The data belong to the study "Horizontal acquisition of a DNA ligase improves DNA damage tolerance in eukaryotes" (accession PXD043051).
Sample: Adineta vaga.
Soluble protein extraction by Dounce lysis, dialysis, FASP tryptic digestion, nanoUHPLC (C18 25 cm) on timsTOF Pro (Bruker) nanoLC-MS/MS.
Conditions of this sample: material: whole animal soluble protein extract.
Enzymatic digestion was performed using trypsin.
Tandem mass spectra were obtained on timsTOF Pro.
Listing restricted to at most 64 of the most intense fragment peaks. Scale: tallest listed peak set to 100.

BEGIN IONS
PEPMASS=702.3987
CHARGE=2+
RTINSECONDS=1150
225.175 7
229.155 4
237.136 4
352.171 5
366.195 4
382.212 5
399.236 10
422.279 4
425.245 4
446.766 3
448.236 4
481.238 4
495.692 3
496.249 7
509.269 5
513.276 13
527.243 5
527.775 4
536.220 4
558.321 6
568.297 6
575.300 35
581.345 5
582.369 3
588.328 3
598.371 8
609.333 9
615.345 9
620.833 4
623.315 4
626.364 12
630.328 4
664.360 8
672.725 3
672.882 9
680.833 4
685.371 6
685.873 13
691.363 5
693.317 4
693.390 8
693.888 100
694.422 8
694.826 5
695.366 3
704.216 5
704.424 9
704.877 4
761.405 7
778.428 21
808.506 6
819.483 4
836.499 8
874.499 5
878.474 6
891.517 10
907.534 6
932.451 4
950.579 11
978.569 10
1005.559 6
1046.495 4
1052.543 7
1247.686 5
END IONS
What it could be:
#1 RLENIPLAAHNR (more likely than not)
#2 RLENIPIAAHNR (less likely)
I/L variants: identical fragment masses.
Observed mass: 1402.783 Da
Identified fragments, taking the likeliest candidate: 568.297: y5 | 778.428: y7 | 891.517: y8 | 1005.559: y9 | 1247.686: y11 | 399.236: b3 | 513.276: b4 | 626.364: b5 | 836.499: b7 | 907.534: b8 | 978.569: b9 | 558.321: b10 2+ | 615.345: b11 2+ | 664.360: y6-NH3 | 761.405: y7-NH3 | 874.499: y8-NH3 | 382.212: b3-NH3 | 496.249: b4-NH3 | 609.333: b5-NH3 | 819.483: b7-NH3 | 598.371: a5 | 808.506: a7 | 950.579: a9 | 693.390: precursor-H2O 2+ | 693.888: precursor-NH3 2+